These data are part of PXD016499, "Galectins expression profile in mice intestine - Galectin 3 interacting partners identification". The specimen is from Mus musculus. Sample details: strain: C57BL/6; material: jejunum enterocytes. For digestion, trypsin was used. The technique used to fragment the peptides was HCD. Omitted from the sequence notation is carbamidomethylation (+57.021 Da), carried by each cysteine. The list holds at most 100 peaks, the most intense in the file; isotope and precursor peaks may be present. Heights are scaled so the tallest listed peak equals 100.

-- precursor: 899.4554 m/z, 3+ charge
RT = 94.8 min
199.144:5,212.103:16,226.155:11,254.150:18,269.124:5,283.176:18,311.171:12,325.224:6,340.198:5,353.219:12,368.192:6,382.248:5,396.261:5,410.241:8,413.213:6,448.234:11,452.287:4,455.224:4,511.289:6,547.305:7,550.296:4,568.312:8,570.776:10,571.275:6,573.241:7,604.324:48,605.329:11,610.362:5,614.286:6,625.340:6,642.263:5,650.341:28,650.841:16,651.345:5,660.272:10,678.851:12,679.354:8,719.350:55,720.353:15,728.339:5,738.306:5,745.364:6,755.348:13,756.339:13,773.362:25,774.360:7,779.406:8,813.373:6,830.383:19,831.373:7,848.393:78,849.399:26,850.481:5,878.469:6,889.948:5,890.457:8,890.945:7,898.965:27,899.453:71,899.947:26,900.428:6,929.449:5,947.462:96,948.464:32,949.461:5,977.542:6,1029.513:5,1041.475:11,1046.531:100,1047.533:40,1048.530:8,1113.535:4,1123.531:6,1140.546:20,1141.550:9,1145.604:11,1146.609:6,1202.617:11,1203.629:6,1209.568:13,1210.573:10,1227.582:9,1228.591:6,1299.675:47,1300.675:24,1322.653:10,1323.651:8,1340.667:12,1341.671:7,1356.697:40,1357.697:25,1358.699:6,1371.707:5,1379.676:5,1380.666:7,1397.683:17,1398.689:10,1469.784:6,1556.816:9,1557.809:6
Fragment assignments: int VV (199.144), int PN (212.103), int PGV (254.150), int GPN (269.124), int PNV (311.171), int PGVV (353.219), int GPNV (368.192), b4 (413.213), y3 (448.234), int PGVVV (452.287), int PNVSL (511.289), y4 (547.305), int PNVSLG (568.312), b5 (573.241), y5 (604.324), y5 isotope (605.329), b6-H2O (642.263), y12²⁺ (650.341), y12²⁺ isotope (650.841), y12²⁺ 2nd isotope (651.345), b6 (660.272), y13²⁺ (678.851), y13²⁺ isotope (679.354), y6 (719.350), y6 isotope (720.353), a7 (745.364), b7-H2O (755.348), b7-NH3 (756.339), b7 (773.362), b7 isotope (774.360), b8 (830.383), y7-NH3 (831.373), y7 (848.393), y7 isotope (849.399), p³⁺ (899.453), y8-H2O (929.449), y8 (947.462), y8 isotope (948.464), y8 2nd isotope (949.461), y9-NH3 (1029.513), b10 (1041.475), y9 (1046.531), y9 isotope (1047.533), y9 2nd isotope (1048.530), b11-NH3 (1123.531), b11 (1140.546), b11 isotope (1141.550), y10 (1145.604), y10 isotope (1146.609), y11 (1202.617), y11 isotope (1203.629), b12-H2O (1209.568), b12-H2O isotope (1210.573), b12 (1227.582), b12 isotope (1228.591), y12 (1299.675), y12 isotope (1300.675), b13-H2O (1322.653), b13-H2O isotope (1323.651), b13 (1340.667), b13 isotope (1341.671), y13 (1356.697), y13 isotope (1357.697), y13 2nd isotope (1358.699), b14-H2O (1379.676), b14-NH3 (1380.666), b14 (1397.683), b14 isotope (1398.689), y14 (1469.784), y15 (1556.816), y15 isotope (1557.809)
Suggested sequence: IGQNCSIGPNVSLGPGVVVEDGVCIR - secure, 99%
Formula: C113H190N34O38S2
Calculated mass: 2695.3422 Da
Share of listed intensity explained: 85%
Bonds covered: 19 of 25
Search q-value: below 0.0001
Source protein: Mannose-1-phosphate guanylyltransferase catalytic subunit beta (Gmppb, Q8BTZ7)
Location: 262-287
Species: Mus musculus
Neutral mass: 2695.344 Da